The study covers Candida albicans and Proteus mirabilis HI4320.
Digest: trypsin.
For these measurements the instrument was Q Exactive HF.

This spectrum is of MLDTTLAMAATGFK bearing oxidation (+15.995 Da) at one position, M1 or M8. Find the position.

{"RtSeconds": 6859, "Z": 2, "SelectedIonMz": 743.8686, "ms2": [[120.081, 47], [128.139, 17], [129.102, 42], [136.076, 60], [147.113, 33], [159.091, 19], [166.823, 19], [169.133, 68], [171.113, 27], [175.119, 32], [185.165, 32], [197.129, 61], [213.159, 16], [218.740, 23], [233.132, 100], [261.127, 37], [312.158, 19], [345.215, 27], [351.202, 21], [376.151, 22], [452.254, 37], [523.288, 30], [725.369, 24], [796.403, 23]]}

ion(s): b2 at 261.127, y7 at 725.369 and y8 at 796.403 | fits: M1 | does not fit: M8. The location is M1: M[+15.9949]LDTTLAMAATGFK.

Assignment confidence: 99%
Explained peaks: imm. F = 120.08; y1-H2O = 129.10; y1 = 147.11; b2-CH4SO = 197.13; a2 = 233.13; b2 = 261.13; b3-CH4SO = 312.16; y3 = 351.20; b3 = 376.15; y4 = 452.25; y5 = 523.29; y7 = 725.37; y8 = 796.40